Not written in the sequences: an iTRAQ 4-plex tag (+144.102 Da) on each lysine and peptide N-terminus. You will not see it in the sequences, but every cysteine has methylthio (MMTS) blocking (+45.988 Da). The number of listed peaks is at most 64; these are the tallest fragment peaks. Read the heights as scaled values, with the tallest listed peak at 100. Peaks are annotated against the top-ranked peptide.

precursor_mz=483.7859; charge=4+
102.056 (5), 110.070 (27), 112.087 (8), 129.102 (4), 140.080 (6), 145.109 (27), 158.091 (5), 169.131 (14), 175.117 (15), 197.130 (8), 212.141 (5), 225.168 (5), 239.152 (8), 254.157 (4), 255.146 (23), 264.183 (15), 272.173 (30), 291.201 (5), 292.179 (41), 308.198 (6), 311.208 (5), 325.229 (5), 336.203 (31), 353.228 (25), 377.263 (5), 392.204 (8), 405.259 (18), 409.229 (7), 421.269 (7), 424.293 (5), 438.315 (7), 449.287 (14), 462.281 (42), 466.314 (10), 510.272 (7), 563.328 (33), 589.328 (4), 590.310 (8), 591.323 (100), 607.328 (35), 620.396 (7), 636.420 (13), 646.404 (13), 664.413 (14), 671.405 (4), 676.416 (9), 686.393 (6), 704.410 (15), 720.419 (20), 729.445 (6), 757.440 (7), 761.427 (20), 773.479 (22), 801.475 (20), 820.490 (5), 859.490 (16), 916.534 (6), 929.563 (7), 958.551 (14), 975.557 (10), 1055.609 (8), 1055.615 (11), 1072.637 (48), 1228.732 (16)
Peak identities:
591.323  b4
1072.637  y9
462.281  b3
292.179  b1
607.328  y5
563.328  a4
272.173  y2
110.070  imm H
145.109  intact tag
353.228  int(PVR)
255.146  y2-NH3
761.427  b6
720.419  y6
405.259  b2
859.490  y7-NH3
1228.732  y11
704.410  b5
175.117  y1
264.183  a1
958.551  y8-NH3
664.413  int(PVRLPT)
466.314  int(PVRL)
676.416  a5
197.130  int(VP)
1055.609  y9-NH3
590.310  y5-NH3
112.087  imm R-NH3
392.204  y3-NH3
409.229  y3
510.272  y4
686.393  b5-H2O
377.263  a2
158.091  y1-NH3
671.405  y12(2+)
589.328  y5-H2O
Top hit: FLGELGVPVRLPTHPR, 0.99
Modifications: only the fixed ones
Formula: C87[13C]3H146N25[15N]O21
Calculated mass: 1931.1227 Da
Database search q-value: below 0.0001
Neutral mass: 1931.114 Da

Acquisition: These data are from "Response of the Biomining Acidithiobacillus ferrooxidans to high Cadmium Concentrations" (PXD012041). The biological source of the sample is Acidithiobacillus ferrooxidans ATCC 53993. Recorded for this sample: strain: ATCC 53993; material: cells; itraq mix: control (114), adapted to 100 mM CdSO4 (115), 60 min shock in 75 mM CdSO4 (116). The protease used was trypsin. Data were collected on TripleTOF 5600.